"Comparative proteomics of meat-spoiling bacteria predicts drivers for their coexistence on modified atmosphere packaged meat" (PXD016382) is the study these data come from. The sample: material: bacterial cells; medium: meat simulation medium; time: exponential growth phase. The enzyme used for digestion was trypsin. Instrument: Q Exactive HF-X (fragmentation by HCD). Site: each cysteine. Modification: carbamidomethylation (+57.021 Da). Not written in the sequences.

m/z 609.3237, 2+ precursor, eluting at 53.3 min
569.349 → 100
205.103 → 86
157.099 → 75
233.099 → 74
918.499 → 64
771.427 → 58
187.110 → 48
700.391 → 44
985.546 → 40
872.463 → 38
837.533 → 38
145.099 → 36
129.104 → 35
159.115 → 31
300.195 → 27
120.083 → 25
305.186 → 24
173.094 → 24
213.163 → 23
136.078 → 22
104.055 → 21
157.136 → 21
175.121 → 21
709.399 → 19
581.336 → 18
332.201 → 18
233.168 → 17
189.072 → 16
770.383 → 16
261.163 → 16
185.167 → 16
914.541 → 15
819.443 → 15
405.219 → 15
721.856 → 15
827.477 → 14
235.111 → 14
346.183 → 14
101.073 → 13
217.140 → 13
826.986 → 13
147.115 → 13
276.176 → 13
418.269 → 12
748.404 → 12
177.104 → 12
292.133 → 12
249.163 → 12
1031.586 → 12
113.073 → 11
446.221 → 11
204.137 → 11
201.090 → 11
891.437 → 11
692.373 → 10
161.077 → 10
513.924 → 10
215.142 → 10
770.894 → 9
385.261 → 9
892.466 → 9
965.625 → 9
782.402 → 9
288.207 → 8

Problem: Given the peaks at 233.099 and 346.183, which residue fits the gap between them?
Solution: Gap: 113.084 | Match: leucine or isoleucine (L/I) | Residue mass: 113.084

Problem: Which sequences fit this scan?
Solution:
- TMLYQYLTGK - almost certain

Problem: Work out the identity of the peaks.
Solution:
147.12 → y1 +K
204.14 → y2 +G
305.19 → y3 +T
418.27 → y4 +L
581.34 → y5 +Y
709.40 → y6 +Q
872.46 → y7 +Y
985.55 → y8 +L
233.10 → b2 +TM
346.18 → b3 +L
129.10 → y1-18
187.11 → y2-17
692.37 → y6-17
205.10 → a2
405.22 → LYQ internal
101.07 → imm Q
104.06 → imm M
136.08 → imm Y